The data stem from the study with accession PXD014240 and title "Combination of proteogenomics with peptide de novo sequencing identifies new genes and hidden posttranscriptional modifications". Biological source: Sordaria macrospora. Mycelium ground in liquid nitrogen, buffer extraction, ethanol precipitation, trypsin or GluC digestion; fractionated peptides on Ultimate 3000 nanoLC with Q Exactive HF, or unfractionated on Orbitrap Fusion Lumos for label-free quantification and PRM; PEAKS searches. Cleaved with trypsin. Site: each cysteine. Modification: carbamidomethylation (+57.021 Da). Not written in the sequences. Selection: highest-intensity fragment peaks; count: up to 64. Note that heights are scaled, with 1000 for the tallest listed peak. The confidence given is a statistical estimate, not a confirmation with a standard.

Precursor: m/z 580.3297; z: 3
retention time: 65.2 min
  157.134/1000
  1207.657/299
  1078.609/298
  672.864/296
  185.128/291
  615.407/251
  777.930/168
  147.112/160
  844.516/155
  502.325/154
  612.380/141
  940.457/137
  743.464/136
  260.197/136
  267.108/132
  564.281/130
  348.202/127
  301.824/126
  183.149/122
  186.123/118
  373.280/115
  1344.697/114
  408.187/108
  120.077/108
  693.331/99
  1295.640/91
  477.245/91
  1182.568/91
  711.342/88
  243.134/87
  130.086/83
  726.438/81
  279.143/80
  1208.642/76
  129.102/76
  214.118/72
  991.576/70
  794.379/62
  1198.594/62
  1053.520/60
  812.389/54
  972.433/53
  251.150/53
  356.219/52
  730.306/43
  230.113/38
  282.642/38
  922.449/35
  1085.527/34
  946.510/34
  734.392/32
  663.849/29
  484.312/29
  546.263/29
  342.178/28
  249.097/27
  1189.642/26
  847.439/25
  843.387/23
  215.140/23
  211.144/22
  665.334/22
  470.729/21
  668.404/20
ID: ALPIHESFTQIELLK 0.99
Error: +0.4 ppm
Explained intensity: 70%
Cleavages seen: 12 of 14
Order taken from the database: A1-L2, P3-I4
Marked peaks: y1-H2O (129.10); y1-NH3 (130.09); y1 (147.11); a2 (157.13); int. LP-CO (183.15); b2 (185.13); int. LP (211.14); int. IE-CO (215.14); int. TQ (230.11); int. IE (243.13); int. HE-H2O (249.10); int. IH (251.15); y2 (260.20); int. HE (267.11); int. PIH (348.20); int. IEL (356.22); y3 (373.28); int. PIHE (477.25); y4-H2O (484.31); y4 (502.33); int. PIHES (564.28); y5 (615.41); y11-H2O^2+ (663.85); y11^2+ (672.86); int. PIHESF (711.34); y6-NH3 (726.44); y6 (743.46); y13^2+ (777.93); y7 (844.52); y8 (991.58); y9 (1078.61); y10-H2O (1189.64); y10 (1207.66)